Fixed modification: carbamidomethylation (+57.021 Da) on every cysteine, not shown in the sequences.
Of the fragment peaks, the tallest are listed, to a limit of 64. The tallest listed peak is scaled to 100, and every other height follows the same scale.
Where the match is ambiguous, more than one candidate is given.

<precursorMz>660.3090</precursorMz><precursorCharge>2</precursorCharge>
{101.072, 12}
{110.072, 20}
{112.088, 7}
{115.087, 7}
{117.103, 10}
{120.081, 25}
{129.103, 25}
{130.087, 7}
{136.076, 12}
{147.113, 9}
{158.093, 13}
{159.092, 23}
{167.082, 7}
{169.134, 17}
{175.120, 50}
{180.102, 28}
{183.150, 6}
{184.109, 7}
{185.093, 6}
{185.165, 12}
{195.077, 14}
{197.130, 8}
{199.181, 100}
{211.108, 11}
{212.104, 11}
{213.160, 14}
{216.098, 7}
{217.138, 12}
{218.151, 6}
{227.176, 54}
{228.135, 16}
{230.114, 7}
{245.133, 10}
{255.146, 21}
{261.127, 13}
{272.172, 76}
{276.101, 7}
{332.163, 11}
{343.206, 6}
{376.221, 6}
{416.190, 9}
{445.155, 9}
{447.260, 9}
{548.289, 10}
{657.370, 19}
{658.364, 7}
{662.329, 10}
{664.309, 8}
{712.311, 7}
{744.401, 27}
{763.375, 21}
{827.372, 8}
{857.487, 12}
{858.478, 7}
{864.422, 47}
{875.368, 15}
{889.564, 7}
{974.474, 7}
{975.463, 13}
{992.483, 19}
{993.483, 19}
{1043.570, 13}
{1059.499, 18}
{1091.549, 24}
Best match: IM[+15.9949]ALYYENMR - fairly confident, 90%
PTMs: oxidation on M2; Molecular formula: C58H90N14O17S2; Share of listed intensity explained: 15%; Bond coverage: 5 of 9; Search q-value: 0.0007; Protein: Importin-95 (NCU02011, Q7SFM1)
Explained peaks:
{101.072, 12} ?
{110.072, 20} ?
{112.088, 7} R-NH3 immonium
{115.087, 7} ?
{117.103, 10} ?
{120.081, 25} ?
{129.103, 25} ?
{130.087, 7} ?
{136.076, 12} Y immonium
{147.113, 9} ?
{158.093, 13} y1-NH3
{159.092, 23} ?
{167.082, 7} ?
{169.134, 17} ?
{175.120, 50} y1
{180.102, 28} ?
{183.150, 6} ?
{184.109, 7} ?
{185.093, 6} ?
{185.165, 12} ?
{195.077, 14} ?
{197.130, 8} b2-CH4SO
{199.181, 100} ?
{211.108, 11} ?
{212.104, 11} ?
{213.160, 14} ?
{216.098, 7} ?
{217.138, 12} ?
{218.151, 6} ?
{227.176, 54} ?
{228.135, 16} ?
{230.114, 7} ?
{245.133, 10} ?
{255.146, 21} ?
{261.127, 13} b2
{272.172, 76} ?
{276.101, 7} ?
{332.163, 11} b3
{343.206, 6} ?
{376.221, 6} ?
{416.190, 9} ?
{445.155, 9} ?
{447.260, 9} ?
{548.289, 10} ?
{657.370, 19} ?
{658.364, 7} ?
{662.329, 10} ?
{664.309, 8} ?
{712.311, 7} y5
{744.401, 27} ?
{763.375, 21} ?
{827.372, 8} ?
{857.487, 12} ?
{858.478, 7} ?
{864.422, 47} ?
{875.368, 15} y6
{889.564, 7} ?
{974.474, 7} ?
{975.463, 13} ?
{992.483, 19} ?
{993.483, 19} ?
{1043.570, 13} ?
{1059.499, 18} y8
{1091.549, 24} ?

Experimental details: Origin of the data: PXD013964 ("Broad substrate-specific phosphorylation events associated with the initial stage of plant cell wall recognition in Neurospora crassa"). Sample: Neurospora crassa. Experimental condition: strain: FGSC 2489; genotype: wild type; medium: Vogel's salts, pre-grown on 2% sucrose; treatment: D-xylose; dose: 2 mM; time: 2 minute. The protease used was trypsin. The measurements were made on Q Exactive.